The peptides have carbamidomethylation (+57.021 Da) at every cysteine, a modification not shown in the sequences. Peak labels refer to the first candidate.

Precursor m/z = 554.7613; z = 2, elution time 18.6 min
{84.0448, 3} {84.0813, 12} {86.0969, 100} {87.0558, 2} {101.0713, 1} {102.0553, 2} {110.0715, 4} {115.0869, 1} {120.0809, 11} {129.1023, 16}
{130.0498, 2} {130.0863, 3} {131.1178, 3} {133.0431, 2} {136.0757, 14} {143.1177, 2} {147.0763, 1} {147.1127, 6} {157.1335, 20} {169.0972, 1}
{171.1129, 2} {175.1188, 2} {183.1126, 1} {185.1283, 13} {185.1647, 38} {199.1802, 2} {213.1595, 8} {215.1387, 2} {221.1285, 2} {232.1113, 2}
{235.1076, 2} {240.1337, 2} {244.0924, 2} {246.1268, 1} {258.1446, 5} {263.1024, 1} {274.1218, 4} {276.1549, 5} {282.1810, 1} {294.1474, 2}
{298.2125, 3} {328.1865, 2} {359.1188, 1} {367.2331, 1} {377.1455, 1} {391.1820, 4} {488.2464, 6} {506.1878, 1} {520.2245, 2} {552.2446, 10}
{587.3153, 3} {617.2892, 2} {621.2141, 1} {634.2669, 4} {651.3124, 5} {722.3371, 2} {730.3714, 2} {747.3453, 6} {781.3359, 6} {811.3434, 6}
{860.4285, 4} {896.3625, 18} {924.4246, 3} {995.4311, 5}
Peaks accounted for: 147.11 y1 | 276.15 y2 | 391.18 y3 | 520.22 y4 | 634.27 y5 | 781.34 y6 | 896.36 y7 | 995.43 y8 | 213.16 b2 | 328.19 b3 | 129.10 y1-H2O | 130.09 y1-NH3 | 258.14 y2-H2O | 185.16 a2 | 235.11 DF-CO internal | 244.09 NE internal | 263.10 DF internal | 359.12 NED internal | 377.15 DFN internal | 506.19 DFNE internal | 84.04 Imm-E-H2O | 84.08 Imm-K-NH3 | 86.10 Imm-L/I | 87.06 Imm-N | 102.06 Imm-E | 120.08 Imm-F
Suggested sequence: IVDFNEDEK
Confidence: near certain
Mods: none | Theoretical neutral mass: 1107.5084 Da | Matched intensity: 65% | Protein: 30S ribosomal protein S1 (rps1, C7GDH9) | Position in protein: 331-339 | Organism: Roseburia intestinalis | Neutral mass: 1107.508 Da | Stretches of unproven order: none
Further peaks fit a co-eluting peptide: AIICVGGGSM(+15.99)K [z=2] - 185.13 b2 | 294.15 y2 | 298.21 b3 | 552.24 y6 | 651.31 y7 | 811.34 y8 | 924.42 y9

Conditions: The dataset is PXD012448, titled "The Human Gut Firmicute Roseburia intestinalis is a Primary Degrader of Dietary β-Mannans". Biological source: Roseburia intestinalis L1-82. The study asks how the gut Firmicute Roseburia intestinalis degrades dietary β-mannans. Cultures grown on YCFA with glucose or acetylated galactoglucomannan (AcGGM) as sole carbon source were compared by label-free proteomics of gel-fractionated proteins. Recorded for this sample: strain: L1-82; genome: PRJNA30005; medium: YCFA with 0.5% glucose; time: mid-exponential phase. Cleavage enzyme: trypsin. The measurements used Q Exactive as the mass spectrometer and HCD for fragmentation.